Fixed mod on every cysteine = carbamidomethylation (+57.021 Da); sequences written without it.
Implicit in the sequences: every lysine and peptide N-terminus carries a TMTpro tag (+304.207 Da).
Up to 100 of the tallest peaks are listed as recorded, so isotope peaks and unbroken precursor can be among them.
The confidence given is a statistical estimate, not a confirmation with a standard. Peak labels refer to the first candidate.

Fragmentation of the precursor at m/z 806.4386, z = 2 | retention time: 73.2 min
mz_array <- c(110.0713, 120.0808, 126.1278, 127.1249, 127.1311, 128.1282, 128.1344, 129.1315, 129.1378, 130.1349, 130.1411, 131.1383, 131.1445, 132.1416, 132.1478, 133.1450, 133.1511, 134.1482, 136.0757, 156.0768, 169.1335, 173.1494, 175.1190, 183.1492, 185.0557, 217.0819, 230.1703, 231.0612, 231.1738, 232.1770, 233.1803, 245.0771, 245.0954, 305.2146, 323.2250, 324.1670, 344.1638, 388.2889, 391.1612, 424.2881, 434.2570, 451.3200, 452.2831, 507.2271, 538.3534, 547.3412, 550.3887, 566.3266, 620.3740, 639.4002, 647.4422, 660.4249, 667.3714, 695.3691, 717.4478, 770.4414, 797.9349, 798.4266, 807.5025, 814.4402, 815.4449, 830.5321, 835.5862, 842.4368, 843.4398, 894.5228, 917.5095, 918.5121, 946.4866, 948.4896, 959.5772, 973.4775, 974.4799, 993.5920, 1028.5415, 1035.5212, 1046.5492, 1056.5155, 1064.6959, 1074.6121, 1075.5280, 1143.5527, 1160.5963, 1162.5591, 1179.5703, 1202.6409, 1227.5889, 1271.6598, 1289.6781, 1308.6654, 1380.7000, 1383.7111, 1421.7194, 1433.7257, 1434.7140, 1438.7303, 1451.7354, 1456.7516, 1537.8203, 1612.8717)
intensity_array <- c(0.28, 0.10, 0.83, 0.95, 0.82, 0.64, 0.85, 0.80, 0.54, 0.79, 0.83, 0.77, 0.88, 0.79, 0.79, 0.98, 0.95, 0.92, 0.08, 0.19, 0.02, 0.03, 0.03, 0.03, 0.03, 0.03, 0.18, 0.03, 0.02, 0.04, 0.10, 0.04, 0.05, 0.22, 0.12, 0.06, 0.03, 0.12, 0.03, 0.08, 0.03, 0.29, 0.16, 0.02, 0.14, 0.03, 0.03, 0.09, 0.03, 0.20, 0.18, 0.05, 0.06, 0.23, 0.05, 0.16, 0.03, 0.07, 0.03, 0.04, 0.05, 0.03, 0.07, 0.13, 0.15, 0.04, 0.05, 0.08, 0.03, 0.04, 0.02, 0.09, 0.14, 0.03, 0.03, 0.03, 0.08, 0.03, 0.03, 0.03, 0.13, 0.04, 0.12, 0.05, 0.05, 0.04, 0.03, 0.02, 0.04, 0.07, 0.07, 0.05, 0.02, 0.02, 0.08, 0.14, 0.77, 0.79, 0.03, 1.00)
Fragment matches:
ion	m/z
y1 +K	451.32
y2 +S	538.35
y3 +T	639.40
y4 +M	770.44
y5 +F	917.51
y6 +E	1046.55
y7 +N	1160.60
b1 +F	452.28
b2 +N	566.33
b3 +E	695.37
b4 +F	842.44
b5 +M	973.48
y6-18	1028.54
b6-18	1056.52
b7-18	1143.55
a1	424.29
a3	667.37
a4	814.44
internal NEF	391.16
immonium F	120.08
intact tag	305.21
reporter ion	126.13
reporter ion	127.12
reporter ion	127.13
reporter ion	128.13
reporter ion	128.13
reporter ion	129.13
reporter ion	129.14
reporter ion	130.13
reporter ion	130.14
reporter ion	131.14
reporter ion	131.14
reporter ion	132.14
reporter ion	132.15
reporter ion	133.15
reporter ion	133.15
reporter ion	134.15
Best candidate: FNEFMTSK 99%
PTMs: only the fixed ones; Calculated mass: 1610.8624 Da; Error: +0.2 ppm; Cleavages seen: 7 of 7; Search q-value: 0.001; Protein: Formin-binding protein 1 (Fnbp1, Q8R511); Protein positions: 370-377; Protein's organism: Rattus norvegicus; Residues the ladder does not order: none

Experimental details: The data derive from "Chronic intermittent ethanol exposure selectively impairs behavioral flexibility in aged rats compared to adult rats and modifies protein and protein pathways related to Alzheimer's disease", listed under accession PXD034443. The material is from Rattus norvegicus. Conditions of this sample: material: hippocampus; time: young adult (8 weeks old at start); tmt mix: ethanol gavage and water gavage rats; fraction: 12. The digest was prepared with trypsin. Instrument: Q Exactive HF.